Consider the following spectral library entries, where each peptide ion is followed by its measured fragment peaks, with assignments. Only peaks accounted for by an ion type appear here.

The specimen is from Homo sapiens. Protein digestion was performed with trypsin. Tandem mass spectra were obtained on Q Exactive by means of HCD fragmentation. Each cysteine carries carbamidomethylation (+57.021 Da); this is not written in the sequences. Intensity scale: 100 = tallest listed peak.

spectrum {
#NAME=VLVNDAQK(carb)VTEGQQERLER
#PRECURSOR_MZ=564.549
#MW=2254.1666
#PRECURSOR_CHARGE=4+
#m/z	rel_int	Annotation
623.31	100	y10++
672.85	51	y11++
185.16	34	a2+
508.27	27	y8++
213.16	24	b2+
572.79	21	y9++
749.88	13	y12-NH3++
758.40	11	y12++
740.39	9	b7+
175.12	8	y1+
541.30	7	b5+
814.41	6	y13-NH3++ isotope
894.46	6	b8-NH3+
329.14	6	int(VND)
813.91	5	y13-NH3++
612.34	4	b6+
849.43	4	y14-NH3++
230.08	4	int(ND)
822.93	4	y13++ isotope
456.25	4	b8++
915.45	3	y15++
906.94	3	y15-NH3++
963.97	3	y16-NH3++
301.11	3	int(NDA)
400.18	3	int(VNDA)
214.12	3	int(VN)
822.42	3	y13++
972.48	3	y16++
614.80	3	y10-NH3++
911.50	3	b8+
312.23	3	b3+
447.74	2	b8-NH3++
664.33	2	y11-NH3++
}
Posterior probability: 90%

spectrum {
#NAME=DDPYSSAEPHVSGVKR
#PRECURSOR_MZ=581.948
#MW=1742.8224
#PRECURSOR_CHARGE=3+
#m/z	rel_int	Annotation
505.26	100	y14+++
627.33	91	y12++
440.26	51	y8++
233.13	45	int(PY-CO)
708.86	42	y13++
879.51	32	y8+
583.82	24	y11++
757.39	24	y14++
546.33	21	y5+
261.12	20	int(PY)
645.40	14	y6+
175.12	13	y1+
203.07	12	a2+
231.06	11	b2+
540.30	9	y10++
635.27	8	int(PYSSAE)
328.11	8	b3+
618.83	8	y12-H2O++ isotope
495.78	7	y9-H2O++
235.12	6	int(PH)
348.15	6	int(PYS)
136.08	6	imm Y
618.33	5	y12-H2O++
391.74	5	y7++
375.15	5	int(SSAE)
310.10	4	b3-H2O+
699.85	4	y13-H2O++
159.08	4	int(SA)
1008.55	2	y9+
748.39	2	y14-H2O++
459.30	2	y4+
228.10	2	int(SSA-H2O)
246.11	2	int(SSA)
504.79	2	y9++
}
Posterior probability: 99%

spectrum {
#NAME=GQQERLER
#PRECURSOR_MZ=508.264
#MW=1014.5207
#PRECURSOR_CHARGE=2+
#m/z	rel_int	Annotation
175.12	100	y1+
813.42	52	y6-NH3+
841.41	50	b7+
186.09	35	b2+
287.18	28	y4++
685.36	21	y5-NH3+
101.07	19	imm Q
86.10	19	imm L/I
169.06	19	b2-NH3+
112.09	18	imm R-NH3
417.24	16	y3+
304.16	12	y2+
84.04	12	imm E-H2O
573.34	11	y4+
556.32	10	y4-NH3+
158.09	9	a2+
499.26	9	parent-H2O++
599.29	7	b5+
415.73	5	y6++
712.37	5	b6+
102.06	5	imm E
407.21	5	y6-NH3++
}
Posterior probability: 90%

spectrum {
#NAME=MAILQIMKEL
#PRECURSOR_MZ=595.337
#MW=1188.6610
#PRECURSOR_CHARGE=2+
#m/z	rel_int	Annotation
203.08	100	b2+
86.10	84	imm L/I
316.17	65	b3+
175.09	45	a2+
874.51	41	y7+
104.05	37	imm M
389.24	34	y3+
520.28	27	y4+
761.42	27	y6+
633.36	24	y5+
243.13	24	y2-H2O+
744.40	23	y6-NH3+
743.41	23	y6-H2O+
355.23	22	int(ILQ)
987.59	18	y8+
260.14	17	int(MK)
242.15	16	int(LQ)
132.10	15	y1+
670.40	14	b6+
856.50	14	y7-H2O+
199.18	14	int(IL-CO)
557.31	13	b5+
429.25	11	b4+
502.27	10	y4-H2O+
227.18	8	int(IL)
486.28	7	int(LQIM)
401.26	6	a4+
389.18	6	int(MKE)
101.07	6	imm Q
84.08	6	imm K-NH3
801.43	5	b7+
372.21	5	y3-NH3+
540.29	5	b5-NH3+
298.21	5	int(AIL)
426.27	4	int(AILQ)
468.32	4	int(ILQI)
102.06	3	imm E
288.17	3	a3+
501.29	3	int(QIMK)
642.40	3	a6+
185.13	3	int(AI)
615.36	3	y5-H2O+
245.13	3	int(IM)
157.13	3	int(AI-CO)
}
Posterior probability: 99%

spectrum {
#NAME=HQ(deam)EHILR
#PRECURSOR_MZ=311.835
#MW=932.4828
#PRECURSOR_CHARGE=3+
#m/z	rel_int	Annotation
110.07	100	imm H
288.20	67	y2+
86.10	66	imm L/I
401.29	50	y3+
267.11	32	b2+
175.12	25	y1+
378.14	18	b3-H2O+
533.21	17	b4+
396.15	15	b3+
269.68	15	y4++
389.71	11	y6-H2O++
505.22	7	a4+
249.10	7	b2-H2O+
271.18	6	y2-NH3+
538.34	5	y4+
201.15	4	y3++
398.72	4	y6++
239.11	4	a2+
325.19	4	y5-H2O++
305.83	3	parent-H2O+++
112.09	3	imm R-NH3
158.09	3	y1-NH3+
199.18	3	int(IL-CO)
258.10	3	b4-H2O++
515.20	3	b4-H2O+
334.20	2	y5++
227.18	2	int(IL)
84.04	2	imm E-H2O
102.06	1	imm E
}
Posterior probability: 99%